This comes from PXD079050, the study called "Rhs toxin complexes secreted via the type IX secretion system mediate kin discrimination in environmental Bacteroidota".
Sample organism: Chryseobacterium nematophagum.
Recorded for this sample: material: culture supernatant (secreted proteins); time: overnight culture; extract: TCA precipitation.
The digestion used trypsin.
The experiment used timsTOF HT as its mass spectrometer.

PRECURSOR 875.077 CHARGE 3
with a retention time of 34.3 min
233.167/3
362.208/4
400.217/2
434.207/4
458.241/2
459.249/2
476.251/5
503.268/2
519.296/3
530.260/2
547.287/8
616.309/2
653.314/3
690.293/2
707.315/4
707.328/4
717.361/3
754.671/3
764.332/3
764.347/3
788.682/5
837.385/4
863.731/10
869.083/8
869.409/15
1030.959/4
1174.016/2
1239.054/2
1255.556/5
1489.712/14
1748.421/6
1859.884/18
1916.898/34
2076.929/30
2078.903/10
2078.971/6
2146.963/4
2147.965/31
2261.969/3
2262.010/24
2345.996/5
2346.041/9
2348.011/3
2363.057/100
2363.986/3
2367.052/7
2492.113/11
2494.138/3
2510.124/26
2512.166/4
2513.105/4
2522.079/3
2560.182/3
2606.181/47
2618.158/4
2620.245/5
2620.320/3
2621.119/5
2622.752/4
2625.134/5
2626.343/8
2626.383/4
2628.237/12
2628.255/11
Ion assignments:
ion	m/z
y13+	1489.712
y16+ +PC(+57.02)I	1859.884
y17+ +G	1916.898
y18+ +C(+57.02)	2076.929
y19+ +A	2147.965
y20+ +N	2262.010
y20+++	754.671
y21+ +T	2363.057
y22+ +F	2510.124
y22++	1255.556
y22+++	837.385
b3+ +IFT	362.208
b4+ +N	476.251
b5+ +A	547.287
b6+ +C(+57.02)	707.315
b22++	1239.054
y21-NH3+	2346.041
y22-H2O+	2492.113
b4-H2O+	458.241
b5-NH3+	530.260
b6-NH3+	690.293
a2+	233.167
a5+	519.296
int(FTNA)	434.207
Best match: IFTNAC(+57.02)GPC(+57.02)IGQWDREGAEKGEK
Certainty: 0.90
Other candidates: -
Modifications: carbamidomethylation on C6 and carbamidomethylation on C9
Chemical formula: C111H171N33O37S2
Explained intensity: 59%
Cleavages seen: 9 of 22
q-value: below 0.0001